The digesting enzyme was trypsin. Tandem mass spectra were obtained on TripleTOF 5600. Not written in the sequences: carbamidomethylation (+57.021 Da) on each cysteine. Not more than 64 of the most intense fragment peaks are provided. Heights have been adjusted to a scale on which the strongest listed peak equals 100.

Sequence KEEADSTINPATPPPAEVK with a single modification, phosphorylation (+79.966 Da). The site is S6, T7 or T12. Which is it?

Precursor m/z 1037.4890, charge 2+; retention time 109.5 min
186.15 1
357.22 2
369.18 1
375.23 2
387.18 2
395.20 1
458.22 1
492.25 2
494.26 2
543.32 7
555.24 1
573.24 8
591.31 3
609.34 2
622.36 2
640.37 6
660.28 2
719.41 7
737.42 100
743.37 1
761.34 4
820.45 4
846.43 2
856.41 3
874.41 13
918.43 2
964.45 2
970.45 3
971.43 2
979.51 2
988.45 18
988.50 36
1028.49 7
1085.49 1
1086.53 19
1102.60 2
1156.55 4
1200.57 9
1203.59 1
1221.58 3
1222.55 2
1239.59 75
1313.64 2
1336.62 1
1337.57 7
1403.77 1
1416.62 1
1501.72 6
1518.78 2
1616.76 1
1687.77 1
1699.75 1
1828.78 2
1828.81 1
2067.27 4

The position is T12, as in KEEADSTINPAT[Phospho]PPPAEVK. b8 at 874.41, b9 at 988.45 and y10 at 1086.53: consistent with T12, not with T7. Evidence: b8 at 874.41, b9 at 988.45 and y10 at 1086.53. Fits T12. Does not fit S6.

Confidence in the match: secure
Interpreted peaks:
mz,ion
543.32,y5
640.37,y6
737.42,y7
918.43,y8
1086.53,y10
1200.57,y11
1313.64,y12
1501.72,y14
1616.76,y15
1687.77,y16
387.18,b3
458.22,b4
573.24,b5
660.28,b6
761.34,b7
874.41,b8
988.45,b9
1085.49,b10
1156.55,b11
1337.57,b12
1699.75,b16
1828.81,b17
964.45,b18 2+
357.22,y3-H2O
622.36,y6-H2O
719.41,y7-H2O
820.45,y8-H3PO4
1102.60,y11-H3PO4
1403.77,y14-H3PO4
1518.78,y15-H3PO4
369.18,b3-H2O
555.24,b5-H2O
856.41,b8-H2O
970.45,b9-H2O
971.43,b9-NH3
1239.59,b12-H3PO4
1336.62,b13-H3PO4
1416.62,b13-H2O
846.43,a8
988.50,precursor-H3PO4 2+
1028.49,precursor-H2O 2+
492.25,int. PPPAE
494.26,int. PPAEV
591.31,int. PPPAEV